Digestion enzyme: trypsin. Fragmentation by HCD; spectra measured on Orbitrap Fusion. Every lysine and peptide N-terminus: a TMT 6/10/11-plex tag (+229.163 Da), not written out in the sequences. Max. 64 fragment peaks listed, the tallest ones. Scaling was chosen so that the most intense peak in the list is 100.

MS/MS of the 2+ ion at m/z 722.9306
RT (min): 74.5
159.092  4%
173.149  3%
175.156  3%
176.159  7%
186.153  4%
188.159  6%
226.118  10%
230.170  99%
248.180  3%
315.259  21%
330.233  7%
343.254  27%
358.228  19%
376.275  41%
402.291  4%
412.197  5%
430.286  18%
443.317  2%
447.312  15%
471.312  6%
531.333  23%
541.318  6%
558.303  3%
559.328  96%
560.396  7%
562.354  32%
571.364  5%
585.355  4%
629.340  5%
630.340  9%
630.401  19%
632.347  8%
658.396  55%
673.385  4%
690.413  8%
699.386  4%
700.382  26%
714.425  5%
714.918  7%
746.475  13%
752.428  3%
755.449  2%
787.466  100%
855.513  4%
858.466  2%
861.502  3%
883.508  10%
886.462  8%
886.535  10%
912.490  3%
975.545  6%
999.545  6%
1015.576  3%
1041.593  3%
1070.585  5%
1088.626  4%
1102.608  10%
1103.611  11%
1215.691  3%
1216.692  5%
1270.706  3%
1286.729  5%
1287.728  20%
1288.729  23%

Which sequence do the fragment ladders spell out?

Taking the precursor at m/z 722.9306 with its charge of 2+, we get a neutral mass of 1443.847 Da.

y ions, from the C-terminus, starting at water plus a proton (19.018):
y1 376.275: +357.257 = K(+229.16)
y2 562.354: +186.079 = W
y3 690.413: +128.059 = Q
y4 787.466: +97.053 = P
y5 886.535: +99.069 = V
y6 1015.576: +129.041 = E
y7 1102.608: +87.032 = S
From: last y ion; to: whole peptide (MH+); difference: 342.25 = L/I with the terminal +229.16

With a proton (1.007) as the starting point, the b ladder from the N-terminus reads:
b1 343.254: +342.247 = L/I with the terminal +229.16
b2 430.286: +87.032 = S
b3 559.328: +129.042 = E
b4 658.396: +99.068 = V
b5 755.449: +97.053 = P
b6 883.508: +128.059 = Q
From the end of the b ladder to the whole peptide (MH+, less water): 543.34 = perhaps K(+229.16) + W (order unknown)

The matched sequence, LSEVPQWK, has a theoretical mass of 1443.849 Da. The mass differences alone cannot distinguish L from I.

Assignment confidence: 0.99
What each peak is: {"imm(W)": 159.092, "int. PQ": 226.118, "tag ion": 230.170, "a1": 315.259, "b1": 343.254, "y1": 376.275, "a2": 402.291, "int. PQW": 412.197, "b2": 430.286, "a3": 531.333, "b3-H2O": 541.318, "b3": 559.328, "y2": 562.354, "a4": 630.401, "b4": 658.396, "y3-NH3": 673.385, "y3": 690.413, "parent-NH3²⁺": 714.425, "b5": 755.449, "y4": 787.466, "a6": 855.513, "b6": 883.508, "y5": 886.535, "y6": 1015.576, "y7": 1102.608, "y7 isotope": 1103.611}
Likely co-fragmented peptide: QINDWIAK, 2+, precursor 723.43. Ions: y2 447.312, b2 471.312, y3 560.396, b3 585.355, b4 700.382, y4 746.475, y5 861.502, b5 886.462, y6 975.545, b6 999.545, b7 1070.585, y7 1088.626